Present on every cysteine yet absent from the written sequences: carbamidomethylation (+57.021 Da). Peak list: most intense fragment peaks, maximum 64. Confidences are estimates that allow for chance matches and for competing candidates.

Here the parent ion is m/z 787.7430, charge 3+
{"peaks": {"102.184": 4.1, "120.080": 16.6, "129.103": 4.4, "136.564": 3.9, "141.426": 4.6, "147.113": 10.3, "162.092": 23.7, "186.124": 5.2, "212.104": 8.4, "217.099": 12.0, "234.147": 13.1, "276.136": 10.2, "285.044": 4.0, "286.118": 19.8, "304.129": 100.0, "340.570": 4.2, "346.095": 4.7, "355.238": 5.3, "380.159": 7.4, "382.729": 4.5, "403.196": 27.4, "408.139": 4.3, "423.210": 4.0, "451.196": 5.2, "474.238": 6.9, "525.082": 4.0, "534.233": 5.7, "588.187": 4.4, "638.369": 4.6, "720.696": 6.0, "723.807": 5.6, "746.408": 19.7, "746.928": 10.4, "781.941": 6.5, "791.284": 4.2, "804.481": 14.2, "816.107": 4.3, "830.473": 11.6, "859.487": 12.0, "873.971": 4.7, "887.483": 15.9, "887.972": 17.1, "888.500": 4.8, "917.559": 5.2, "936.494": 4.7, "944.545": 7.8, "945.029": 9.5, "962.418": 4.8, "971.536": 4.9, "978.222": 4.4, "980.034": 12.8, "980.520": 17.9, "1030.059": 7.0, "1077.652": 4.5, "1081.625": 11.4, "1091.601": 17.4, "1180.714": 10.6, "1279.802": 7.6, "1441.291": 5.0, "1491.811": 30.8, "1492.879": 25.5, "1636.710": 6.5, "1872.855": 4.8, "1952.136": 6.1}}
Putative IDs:
1. (ac)-FNVANGGPAPDVVSDKIYQISK (90%)
Modifications: acetylation on the N-terminus; Formula: C106H165N27O34; Calculated mass: 2360.2012 Da; Share of listed intensity explained: 45%; Protein's organism: Homo sapiens; Observed mass: 2360.207 Da
Annotation: 120.080 = imm F, 129.103 = y1-H2O, 147.113 = y1, 162.092 = a1, 212.104 = int GGP, 234.147 = y2, 276.136 = a2, 286.118 = b2-H2O, 304.129 = b2, 403.196 = b3, 474.238 = b4, 746.408 = y13 2+, 887.483 = y17 2+, 1491.811 = y13

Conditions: The material is from Homo sapiens. The digestion used trypsin. The spectra were recorded with HCD fragmentation.